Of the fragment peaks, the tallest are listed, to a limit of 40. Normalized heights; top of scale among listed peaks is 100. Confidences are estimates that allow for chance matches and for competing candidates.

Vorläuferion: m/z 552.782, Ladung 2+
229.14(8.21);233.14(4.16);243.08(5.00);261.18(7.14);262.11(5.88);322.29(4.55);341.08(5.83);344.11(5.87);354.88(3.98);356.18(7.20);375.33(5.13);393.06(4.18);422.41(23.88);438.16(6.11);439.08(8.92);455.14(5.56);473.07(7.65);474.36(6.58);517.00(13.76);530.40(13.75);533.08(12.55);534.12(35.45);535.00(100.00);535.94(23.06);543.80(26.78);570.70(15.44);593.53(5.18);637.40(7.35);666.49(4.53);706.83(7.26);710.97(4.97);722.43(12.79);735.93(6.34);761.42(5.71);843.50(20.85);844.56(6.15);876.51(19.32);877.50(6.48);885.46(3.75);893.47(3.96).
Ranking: {"LDDWTVIDK": 0.99}
Molecular formula: C50H77N11O17; Matched intensity: 28%; Bond coverage: 6 of 8; Protein match: General negative regulator of transcription subunit 3 (NOT3, P06102); Location: 766-774; Species: Saccharomyces cerevisiae; Stretches of unproven order: L1-D2, D8-K9
Fragment ions:
ion	m/z
b2	229.14
b3	344.11
y3	375.33
y7++	439.08
y4	474.36
b4	530.40
precursor-H2O++	543.80
y6	761.42
b7	843.50
b7 iso1	844.56
y7	876.51
y7 iso1	877.50

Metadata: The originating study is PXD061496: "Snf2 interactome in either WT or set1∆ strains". The sample derives from Saccharomyces cerevisiae. The study asks whether the histone H3K4 methyltransferase complex SET1C/COMPASS interacts with and methylates the SWI/SNF remodeler subunit Snf2 in vivo. GFP-tagged Snf2 was affinity-purified with GFP nanobodies from wild-type and set1 deletion yeast strains (three biological replicates each, plus untagged controls), and co-purifying proteins and modifications were identified by LC-MS/MS. Recorded for this sample: material: Snf2-GFP affinity purification; extract: GFP nanobody pull-down, in-gel trypsin digest. Protein cleavage by trypsin. Instrument | Orbitrap Fusion. Fragments were measured at unit resolution, so match them within 0.5 m/z.